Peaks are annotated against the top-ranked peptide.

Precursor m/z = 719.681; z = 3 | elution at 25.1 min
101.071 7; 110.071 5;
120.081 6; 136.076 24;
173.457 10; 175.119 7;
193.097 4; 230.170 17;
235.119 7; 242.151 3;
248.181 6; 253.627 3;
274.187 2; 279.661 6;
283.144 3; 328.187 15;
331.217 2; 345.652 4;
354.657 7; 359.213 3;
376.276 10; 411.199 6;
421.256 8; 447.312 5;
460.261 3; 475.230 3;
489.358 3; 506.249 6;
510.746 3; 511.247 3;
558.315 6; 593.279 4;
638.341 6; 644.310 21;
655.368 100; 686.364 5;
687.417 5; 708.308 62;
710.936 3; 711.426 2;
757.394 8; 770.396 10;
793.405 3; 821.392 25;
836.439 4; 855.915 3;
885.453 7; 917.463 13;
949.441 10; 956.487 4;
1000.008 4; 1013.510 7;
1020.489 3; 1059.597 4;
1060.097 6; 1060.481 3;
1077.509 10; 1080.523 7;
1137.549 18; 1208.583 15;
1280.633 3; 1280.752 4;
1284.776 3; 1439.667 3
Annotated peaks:
- Q immonium, 101.071
- H immonium, 110.071
- F immonium, 120.081
- Y immonium, 136.076
- y1, 175.119
- tag ion, 230.170
- int PH, 235.119
- int LQ, 242.151
- y2, 274.187
- y4^2, 279.661
- y5^2, 328.187
- a1, 331.217
- b1, 359.213
- y3, 421.256
- b2, 506.249
- y4, 558.315
- b3, 593.279
- y5-NH3, 638.341
- b4-CH4SO, 644.310
- y5, 655.368
- b4, 708.308
- b5-CH4SO, 757.394
- y6, 770.396
- b5, 821.392
- b6-CH4SO, 885.453
- y7, 917.463
- b6, 949.441
- b7-CH4SO, 956.487
- b8-CH4SO, 1013.510
- b7, 1020.489
- b8-NH3, 1060.481
- b8, 1077.509
- y8, 1080.523
- y9, 1137.549
- y10, 1208.583
Peptide candidates:
  (+229.16)-EM(+15.99)SDLQAGYFDPHFVR, probability 0.99
Bonds covered: 15 of 15; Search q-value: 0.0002; Precursor neutral mass: 2156.021 Da; Stretches of unproven order: none

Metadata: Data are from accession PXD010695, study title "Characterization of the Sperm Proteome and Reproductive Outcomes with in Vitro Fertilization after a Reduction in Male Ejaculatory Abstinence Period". The sample under study is from Homo sapiens. Sperm proteins digested with trypsin; label-free LC-MS/MS proteomics and analysis of lysine modifications (trimethyl, butyryl, propionyl, malonyl). The sample: material: sperm from semen; clinical group: normal. The peptides result from digestion with trypsin. Measured on Orbitrap Fusion (HCD).